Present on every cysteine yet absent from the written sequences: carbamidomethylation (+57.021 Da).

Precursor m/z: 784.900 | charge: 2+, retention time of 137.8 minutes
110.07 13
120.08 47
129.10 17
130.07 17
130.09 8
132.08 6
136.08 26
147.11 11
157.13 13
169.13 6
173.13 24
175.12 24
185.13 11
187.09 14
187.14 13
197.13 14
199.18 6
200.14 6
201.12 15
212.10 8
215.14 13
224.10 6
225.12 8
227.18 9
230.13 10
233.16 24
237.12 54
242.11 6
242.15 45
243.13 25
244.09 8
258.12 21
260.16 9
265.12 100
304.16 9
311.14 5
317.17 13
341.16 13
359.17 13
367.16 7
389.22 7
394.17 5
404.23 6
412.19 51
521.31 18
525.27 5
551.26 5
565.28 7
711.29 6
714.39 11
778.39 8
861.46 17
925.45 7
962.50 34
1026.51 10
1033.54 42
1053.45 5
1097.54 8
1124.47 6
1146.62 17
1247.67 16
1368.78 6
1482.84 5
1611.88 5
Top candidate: AWTLATFNLM(+15.99)TQR
Est. probability: 99%
Modified residues: oxidation on M10; Molecular formula: C70H109N19O20S; Calculated mass: 1567.7817 Da; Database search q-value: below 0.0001; Neutral mass: 1567.785 Da; Order taken from the database: A1-W2, N8-L9, T11-Q12
Fragment assignments: 120.08 -> immonium F, 1033.54 -> y9-CH4SO, 962.50 -> y8-CH4SO, 175.12 -> y1, 258.12 -> b2, 861.46 -> y7-CH4SO, 1146.62 -> y10-CH4SO, 1247.67 -> y11-CH4SO, 341.16 -> b3-H2O, 359.17 -> b3, 714.39 -> y6-CH4SO, 230.13 -> a2, 1026.51 -> y8, 778.39 -> y6, 1097.54 -> y9, 925.45 -> y7, 404.23 -> y3, 551.26 -> y4

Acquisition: Source organism: Schistosoma mansoni. Sample details: material: male posterior third (back end); time: adult, 45 days after mouse infection; sex: male. The proteins underwent trypsin digestion.